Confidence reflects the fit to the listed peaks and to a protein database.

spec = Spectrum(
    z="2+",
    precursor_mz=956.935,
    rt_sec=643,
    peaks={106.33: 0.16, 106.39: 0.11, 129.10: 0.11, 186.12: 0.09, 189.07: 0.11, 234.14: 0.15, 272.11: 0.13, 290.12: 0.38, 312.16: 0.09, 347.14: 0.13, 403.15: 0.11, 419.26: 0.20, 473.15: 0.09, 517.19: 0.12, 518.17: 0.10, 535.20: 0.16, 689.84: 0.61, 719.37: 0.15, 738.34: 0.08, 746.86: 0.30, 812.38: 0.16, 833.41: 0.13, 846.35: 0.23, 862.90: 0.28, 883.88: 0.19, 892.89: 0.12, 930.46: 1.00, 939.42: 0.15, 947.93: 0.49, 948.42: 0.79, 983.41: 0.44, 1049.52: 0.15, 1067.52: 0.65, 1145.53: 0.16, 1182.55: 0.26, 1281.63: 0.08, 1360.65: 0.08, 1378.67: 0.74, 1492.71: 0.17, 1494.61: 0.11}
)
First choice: GMTMNPVDHPNGGGEGKSK - 99%
Molecular formula: C77H125N25O28S2
Calculated monoisotopic mass: 1911.8567 Da
Bonds covered: 13 of 18
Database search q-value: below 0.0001
Fragment matches:
  930.46 y10
  948.42 parent-NH3++
  1378.67 y14
  1067.52 y11
  689.84 y14++
  947.93 parent-H2O++
  983.41 b9
  290.12 b3
  746.86 y15++
  862.90 y17++
  1182.55 y12
  846.35 b8
  419.26 y4
  883.88 b18++
  1492.71 y15
  535.20 b5
  812.38 y16++
  1049.52 y11-H2O
  719.37 y8
  234.14 y2
  833.41 y9
  272.11 b3-H2O
  347.14 internal-TMN
  517.19 b5-H2O
  189.07 b2
  403.15 b4-H2O
  1494.61 b15
  129.10 y1-H2O
  518.17 b5-NH3
  312.16 internal-PVD
  186.12 internal-GK
  738.34 y15-NH3++
  1281.63 y13
  1360.65 y14-H2O

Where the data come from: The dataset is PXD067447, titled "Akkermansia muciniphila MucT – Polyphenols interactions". Source species: Akkermansia muciniphila ATCC BAA-835. Digestion of the proteins employed trypsin. The spectra come from Orbitrap Exploris 480, and fragmentation was by HCD.